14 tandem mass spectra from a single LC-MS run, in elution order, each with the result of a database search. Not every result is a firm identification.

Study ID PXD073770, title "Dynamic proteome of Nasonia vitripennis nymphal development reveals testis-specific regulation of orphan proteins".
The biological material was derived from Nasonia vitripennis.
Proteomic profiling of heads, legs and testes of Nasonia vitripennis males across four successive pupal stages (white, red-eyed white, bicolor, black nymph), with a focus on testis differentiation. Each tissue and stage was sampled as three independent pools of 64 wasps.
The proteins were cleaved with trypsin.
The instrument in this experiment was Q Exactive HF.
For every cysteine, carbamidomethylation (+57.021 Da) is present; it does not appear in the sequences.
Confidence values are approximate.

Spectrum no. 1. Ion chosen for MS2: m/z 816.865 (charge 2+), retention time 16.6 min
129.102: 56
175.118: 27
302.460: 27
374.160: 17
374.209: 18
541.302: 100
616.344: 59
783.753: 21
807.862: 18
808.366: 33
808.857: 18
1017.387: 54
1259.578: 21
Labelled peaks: y(1) (175.118), b(3) (374.160), y(6) (616.344), prec-H2O^2 (807.862), prec-NH3^2 (808.366), b(8) (1017.387), y(11) (1259.578)
What it could be:
- GRCPCQEEPSASVR (60%)

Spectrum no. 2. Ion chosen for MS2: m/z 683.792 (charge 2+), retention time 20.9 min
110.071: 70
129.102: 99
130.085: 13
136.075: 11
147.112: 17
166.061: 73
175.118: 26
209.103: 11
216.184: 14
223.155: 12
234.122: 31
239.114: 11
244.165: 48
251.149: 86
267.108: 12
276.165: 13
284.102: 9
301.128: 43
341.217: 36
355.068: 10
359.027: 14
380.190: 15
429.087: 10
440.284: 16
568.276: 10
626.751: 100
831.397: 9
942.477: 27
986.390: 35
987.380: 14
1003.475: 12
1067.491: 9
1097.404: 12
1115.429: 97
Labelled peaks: none
What it could be: unknown

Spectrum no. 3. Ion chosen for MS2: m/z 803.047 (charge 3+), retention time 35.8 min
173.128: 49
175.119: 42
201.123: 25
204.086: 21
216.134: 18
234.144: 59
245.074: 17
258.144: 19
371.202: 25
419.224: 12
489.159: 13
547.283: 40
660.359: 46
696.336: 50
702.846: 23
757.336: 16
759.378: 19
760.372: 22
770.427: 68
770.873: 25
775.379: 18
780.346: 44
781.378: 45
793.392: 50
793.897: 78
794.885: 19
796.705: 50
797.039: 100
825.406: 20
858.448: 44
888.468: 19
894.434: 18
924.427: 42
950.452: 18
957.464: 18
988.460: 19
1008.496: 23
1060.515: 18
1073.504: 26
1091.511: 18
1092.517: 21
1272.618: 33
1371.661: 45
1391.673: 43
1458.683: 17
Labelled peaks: none
What it could be: not identified

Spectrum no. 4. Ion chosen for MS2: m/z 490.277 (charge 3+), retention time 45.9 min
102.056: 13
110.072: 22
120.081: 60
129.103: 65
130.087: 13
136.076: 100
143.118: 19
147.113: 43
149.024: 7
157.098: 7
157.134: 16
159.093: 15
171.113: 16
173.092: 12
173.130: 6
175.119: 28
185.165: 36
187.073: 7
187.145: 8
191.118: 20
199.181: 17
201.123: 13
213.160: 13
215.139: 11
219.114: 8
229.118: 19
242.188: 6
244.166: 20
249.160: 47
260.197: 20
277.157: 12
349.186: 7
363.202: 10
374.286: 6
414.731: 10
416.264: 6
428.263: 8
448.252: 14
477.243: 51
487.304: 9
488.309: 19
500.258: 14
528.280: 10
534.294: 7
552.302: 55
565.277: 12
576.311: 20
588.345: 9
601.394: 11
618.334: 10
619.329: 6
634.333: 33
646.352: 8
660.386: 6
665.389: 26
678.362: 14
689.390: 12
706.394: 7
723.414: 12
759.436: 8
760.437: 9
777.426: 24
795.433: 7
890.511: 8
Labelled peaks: none
What it could be: unknown

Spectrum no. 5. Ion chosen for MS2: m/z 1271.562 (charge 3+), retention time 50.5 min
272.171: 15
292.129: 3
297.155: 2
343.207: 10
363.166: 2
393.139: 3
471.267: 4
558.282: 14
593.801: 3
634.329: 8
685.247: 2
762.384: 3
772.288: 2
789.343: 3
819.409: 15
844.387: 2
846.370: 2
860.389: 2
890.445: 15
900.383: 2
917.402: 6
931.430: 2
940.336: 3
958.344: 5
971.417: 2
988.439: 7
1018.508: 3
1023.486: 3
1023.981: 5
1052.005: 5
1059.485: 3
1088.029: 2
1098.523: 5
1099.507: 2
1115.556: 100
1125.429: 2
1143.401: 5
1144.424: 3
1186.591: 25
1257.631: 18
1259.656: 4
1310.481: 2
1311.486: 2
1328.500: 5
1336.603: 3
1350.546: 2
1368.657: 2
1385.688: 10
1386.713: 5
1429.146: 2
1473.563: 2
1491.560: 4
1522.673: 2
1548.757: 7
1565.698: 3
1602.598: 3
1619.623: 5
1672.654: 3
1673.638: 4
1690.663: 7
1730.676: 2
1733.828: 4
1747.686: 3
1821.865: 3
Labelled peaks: none
What it could be: none found

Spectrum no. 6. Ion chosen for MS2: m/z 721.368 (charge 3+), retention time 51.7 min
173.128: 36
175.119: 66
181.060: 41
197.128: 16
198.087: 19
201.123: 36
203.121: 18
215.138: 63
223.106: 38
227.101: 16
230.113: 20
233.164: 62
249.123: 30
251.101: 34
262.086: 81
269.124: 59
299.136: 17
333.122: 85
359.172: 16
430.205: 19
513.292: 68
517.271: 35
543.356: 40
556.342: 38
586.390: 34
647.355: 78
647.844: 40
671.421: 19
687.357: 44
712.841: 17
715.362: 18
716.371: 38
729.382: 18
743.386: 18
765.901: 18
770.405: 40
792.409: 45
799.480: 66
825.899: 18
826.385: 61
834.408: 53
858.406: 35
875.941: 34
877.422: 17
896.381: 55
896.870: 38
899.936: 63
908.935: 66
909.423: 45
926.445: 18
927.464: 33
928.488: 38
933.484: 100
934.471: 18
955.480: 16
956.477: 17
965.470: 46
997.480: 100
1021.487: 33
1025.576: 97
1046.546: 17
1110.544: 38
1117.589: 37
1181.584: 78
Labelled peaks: y(2)-H2O (215.138), b(5) (556.342), prec-H2O^3 (715.362), b(13)^2 (743.386), b(15)^2 (858.406), b(16)^2 (908.935), b(17)^2 (965.470)
What it could be:
- KVISQPEGKM[+15.9949]EELDDTLLT (75%)

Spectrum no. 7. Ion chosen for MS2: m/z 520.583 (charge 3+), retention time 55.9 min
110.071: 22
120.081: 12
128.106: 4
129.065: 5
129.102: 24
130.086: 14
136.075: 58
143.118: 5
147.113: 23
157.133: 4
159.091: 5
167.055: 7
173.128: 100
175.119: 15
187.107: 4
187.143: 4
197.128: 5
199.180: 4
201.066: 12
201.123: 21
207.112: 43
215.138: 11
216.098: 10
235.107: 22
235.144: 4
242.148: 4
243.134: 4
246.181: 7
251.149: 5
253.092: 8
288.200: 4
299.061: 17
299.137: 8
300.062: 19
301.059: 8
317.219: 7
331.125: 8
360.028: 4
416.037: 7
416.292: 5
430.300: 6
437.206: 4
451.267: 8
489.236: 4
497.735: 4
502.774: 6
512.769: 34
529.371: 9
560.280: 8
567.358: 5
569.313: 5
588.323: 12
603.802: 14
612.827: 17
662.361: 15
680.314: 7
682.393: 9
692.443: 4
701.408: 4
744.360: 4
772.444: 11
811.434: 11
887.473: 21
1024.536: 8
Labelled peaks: none
What it could be: unassigned
Several fragments fit a peptide of similar m/z: AYVSIHDAIHYLR (3+, m/z 519.94): y(1) (175.119), b(2) (235.107), y(3) (451.267), y(4) (588.323), y(5) (701.408), y(6) (772.444), y(7) (887.473), y(8) (1024.536)

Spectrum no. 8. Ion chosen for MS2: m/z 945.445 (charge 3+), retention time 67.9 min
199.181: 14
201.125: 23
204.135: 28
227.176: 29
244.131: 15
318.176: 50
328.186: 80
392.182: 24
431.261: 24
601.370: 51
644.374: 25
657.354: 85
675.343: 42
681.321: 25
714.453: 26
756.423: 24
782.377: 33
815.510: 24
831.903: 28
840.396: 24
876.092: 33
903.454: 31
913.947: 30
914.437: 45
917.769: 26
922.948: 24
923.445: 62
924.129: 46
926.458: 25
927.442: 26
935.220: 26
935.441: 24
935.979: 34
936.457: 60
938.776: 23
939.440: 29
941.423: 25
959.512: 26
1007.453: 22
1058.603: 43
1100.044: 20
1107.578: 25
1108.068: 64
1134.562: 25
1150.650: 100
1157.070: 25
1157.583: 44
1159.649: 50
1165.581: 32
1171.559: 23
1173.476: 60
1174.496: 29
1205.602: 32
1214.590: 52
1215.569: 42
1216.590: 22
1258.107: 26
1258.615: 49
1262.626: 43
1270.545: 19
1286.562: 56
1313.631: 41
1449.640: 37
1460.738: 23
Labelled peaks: none
What it could be: none found

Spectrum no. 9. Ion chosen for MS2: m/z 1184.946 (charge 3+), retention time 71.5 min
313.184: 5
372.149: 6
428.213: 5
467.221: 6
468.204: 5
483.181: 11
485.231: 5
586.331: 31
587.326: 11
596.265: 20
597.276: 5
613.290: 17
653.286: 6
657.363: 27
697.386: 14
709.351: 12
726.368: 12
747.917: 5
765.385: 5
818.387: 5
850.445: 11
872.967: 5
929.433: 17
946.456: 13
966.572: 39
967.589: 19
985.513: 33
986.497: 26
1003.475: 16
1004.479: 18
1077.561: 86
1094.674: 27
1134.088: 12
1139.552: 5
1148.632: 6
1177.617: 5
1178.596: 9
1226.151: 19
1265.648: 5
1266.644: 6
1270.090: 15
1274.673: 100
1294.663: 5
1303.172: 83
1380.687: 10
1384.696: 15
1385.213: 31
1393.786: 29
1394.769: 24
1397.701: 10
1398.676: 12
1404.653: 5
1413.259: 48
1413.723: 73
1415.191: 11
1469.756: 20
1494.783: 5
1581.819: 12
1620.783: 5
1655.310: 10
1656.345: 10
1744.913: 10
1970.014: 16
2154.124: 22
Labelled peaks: none
What it could be: no confident match

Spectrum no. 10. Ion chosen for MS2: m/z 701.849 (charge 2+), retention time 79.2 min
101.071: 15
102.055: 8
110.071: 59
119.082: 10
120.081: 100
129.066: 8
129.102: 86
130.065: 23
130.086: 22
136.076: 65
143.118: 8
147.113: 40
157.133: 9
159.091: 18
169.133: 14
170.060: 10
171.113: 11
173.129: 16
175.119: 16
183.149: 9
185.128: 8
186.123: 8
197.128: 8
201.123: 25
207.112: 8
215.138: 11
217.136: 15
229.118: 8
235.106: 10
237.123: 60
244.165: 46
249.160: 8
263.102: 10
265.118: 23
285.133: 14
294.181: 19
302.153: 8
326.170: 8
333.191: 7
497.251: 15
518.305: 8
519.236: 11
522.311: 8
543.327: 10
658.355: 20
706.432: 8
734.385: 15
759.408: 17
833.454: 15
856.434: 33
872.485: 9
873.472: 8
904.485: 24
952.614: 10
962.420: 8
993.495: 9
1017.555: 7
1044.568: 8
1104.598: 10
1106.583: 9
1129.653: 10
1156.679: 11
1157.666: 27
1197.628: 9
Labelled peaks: none
What it could be: unassigned

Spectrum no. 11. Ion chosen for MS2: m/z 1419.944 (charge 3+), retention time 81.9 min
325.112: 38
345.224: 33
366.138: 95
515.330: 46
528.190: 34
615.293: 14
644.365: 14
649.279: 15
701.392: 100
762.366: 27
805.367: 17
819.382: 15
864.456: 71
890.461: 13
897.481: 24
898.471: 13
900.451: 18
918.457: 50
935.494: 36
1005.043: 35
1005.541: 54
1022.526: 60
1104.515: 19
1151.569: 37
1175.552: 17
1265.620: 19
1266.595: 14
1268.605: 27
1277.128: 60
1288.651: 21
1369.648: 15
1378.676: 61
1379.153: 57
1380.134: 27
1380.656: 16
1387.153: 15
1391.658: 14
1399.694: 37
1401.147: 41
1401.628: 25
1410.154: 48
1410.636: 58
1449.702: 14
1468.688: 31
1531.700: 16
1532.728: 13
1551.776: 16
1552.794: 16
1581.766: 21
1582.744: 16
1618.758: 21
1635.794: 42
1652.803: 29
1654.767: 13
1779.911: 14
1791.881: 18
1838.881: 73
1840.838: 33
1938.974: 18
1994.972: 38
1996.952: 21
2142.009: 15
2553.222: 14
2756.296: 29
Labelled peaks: none
What it could be: unassigned

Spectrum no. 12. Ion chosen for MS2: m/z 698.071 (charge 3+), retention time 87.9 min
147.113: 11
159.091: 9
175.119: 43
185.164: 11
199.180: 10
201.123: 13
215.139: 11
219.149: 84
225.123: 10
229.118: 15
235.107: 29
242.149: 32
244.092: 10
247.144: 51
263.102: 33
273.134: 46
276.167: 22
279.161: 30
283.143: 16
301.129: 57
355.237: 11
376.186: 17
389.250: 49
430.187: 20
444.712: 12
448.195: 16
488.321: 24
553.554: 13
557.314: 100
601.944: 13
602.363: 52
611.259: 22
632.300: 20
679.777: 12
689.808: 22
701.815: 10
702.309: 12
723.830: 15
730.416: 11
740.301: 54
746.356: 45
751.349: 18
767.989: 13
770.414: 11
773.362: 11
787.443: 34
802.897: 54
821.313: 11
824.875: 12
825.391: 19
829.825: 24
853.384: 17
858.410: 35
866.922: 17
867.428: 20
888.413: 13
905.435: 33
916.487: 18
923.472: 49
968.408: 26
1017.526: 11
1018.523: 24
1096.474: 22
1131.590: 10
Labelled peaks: none
What it could be: unassigned

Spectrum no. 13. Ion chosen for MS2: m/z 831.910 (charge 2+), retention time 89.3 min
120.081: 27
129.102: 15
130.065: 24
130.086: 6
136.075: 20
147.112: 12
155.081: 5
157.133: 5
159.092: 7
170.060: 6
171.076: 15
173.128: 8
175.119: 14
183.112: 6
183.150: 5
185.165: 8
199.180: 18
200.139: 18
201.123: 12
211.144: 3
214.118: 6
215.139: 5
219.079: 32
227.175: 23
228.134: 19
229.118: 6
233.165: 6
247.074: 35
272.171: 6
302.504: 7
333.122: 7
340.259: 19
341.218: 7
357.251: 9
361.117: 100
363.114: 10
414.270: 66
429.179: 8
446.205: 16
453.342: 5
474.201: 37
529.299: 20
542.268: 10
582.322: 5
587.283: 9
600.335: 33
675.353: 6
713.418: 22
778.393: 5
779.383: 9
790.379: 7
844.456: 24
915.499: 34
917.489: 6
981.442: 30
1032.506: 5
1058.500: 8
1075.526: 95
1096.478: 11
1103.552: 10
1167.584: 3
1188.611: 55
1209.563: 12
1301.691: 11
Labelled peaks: y(1)-H2O (129.102), y(1)-NH3 (130.086), y(1) (147.112), int. GP (155.081), int. PL-CO (183.150), int. NL-CO (200.139), int. PL (211.144), a(2) (219.079), int. NL (228.134), b(2) (247.074), a(3) (333.122), int. NLL (341.218), y(3) (357.251), b(3) (361.117), int. CAM (363.114), y(4) (414.270), a(4) (446.205), b(4) (474.201), y(5) (529.299), y(6)-H2O (582.322), b(5) (587.283), y(6) (600.335), y(7) (713.418), y(8) (844.456), y(9) (915.499), y(10)-NH3 (1058.500), y(10) (1075.526), y(11) (1188.611), y(12) (1301.691)
What it could be:
- DMNLLCAMIADGPLK isolated at M+1 (90%)
Calculated mass: 1660.7987 Da
Bond coverage: 12 of 14
Residues whose order the peaks leave open: D1-M2, P13-L14
Likely co-fragmented peptide: LLLILDPFDCSSLR (2+, m/z 831.45): y(1) (175.119), b(2) (227.175), b(3) (340.259), b(4) (453.342), y(8) (981.442), y(9) (1096.478), y(10) (1209.563)

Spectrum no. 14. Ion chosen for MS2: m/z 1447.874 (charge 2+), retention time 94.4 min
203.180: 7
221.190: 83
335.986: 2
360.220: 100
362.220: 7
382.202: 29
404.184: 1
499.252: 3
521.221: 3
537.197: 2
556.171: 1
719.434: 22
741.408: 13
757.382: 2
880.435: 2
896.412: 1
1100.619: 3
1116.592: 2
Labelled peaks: none
What it could be: unknown